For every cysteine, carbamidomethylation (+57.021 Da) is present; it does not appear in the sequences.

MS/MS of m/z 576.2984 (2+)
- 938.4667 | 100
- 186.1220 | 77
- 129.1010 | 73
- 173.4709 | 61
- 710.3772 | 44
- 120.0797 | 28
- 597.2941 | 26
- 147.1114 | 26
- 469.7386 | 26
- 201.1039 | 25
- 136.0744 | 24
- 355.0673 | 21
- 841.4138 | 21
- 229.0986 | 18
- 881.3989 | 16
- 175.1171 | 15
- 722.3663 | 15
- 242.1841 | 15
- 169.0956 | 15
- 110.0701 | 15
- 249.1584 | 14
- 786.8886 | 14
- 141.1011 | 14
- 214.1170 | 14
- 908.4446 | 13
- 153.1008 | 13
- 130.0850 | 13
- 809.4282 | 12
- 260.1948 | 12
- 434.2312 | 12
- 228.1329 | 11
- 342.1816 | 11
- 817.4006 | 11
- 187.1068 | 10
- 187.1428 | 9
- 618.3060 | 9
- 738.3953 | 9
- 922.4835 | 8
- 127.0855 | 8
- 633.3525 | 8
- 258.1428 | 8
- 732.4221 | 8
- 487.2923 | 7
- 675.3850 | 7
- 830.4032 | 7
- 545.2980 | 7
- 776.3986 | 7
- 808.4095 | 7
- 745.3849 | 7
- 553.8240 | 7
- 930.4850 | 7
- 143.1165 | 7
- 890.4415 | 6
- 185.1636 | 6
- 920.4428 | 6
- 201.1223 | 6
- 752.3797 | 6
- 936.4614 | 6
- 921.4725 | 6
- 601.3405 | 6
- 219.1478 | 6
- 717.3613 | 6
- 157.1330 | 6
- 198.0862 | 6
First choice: NVPMLYTASR [99%]
Mods: none | Error: +1.5 ppm | Matched intensity: 36% | Protein match: Catenin alpha-1 (H4Q32_021088, A0ABQ8M2X5) | Taxon: Labeo rohita | Measured neutral mass: 1150.582 Da
Marked peaks:
| m/z | ion |
|---|---|
| 938.4667 | y8 |
| 186.1220 | a2 |
| 710.3772 | y6 |
| 597.2941 | y5 |
| 469.7386 | y8^2+ |
| 136.0744 | immonium Y |
| 841.4138 | y7 |
| 175.1171 | y1 |
| 214.1170 | b2 |
| 434.2312 | y4 |
| 342.1816 | int(PML) |
| 890.4415 | b8 |

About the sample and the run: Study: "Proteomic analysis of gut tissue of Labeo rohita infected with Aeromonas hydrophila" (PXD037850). The sample was sourced from Labeo rohita. Proteomic comparison of intestine tissue of Labeo rohita (rohu) infected with Aeromonas hydrophila versus PBS-injected controls, sampled 48 hours after challenge. Label-free discovery proteomics on four pooled samples per group, with targeted SRM validation. Sample conditions: material: intestine tissue; treatment: vehicle (PBS injection); time: 48 hours post infection. Peptides were generated by digestion with trypsin. Acquisition details: instrument Orbitrap Fusion, fragmentation HCD.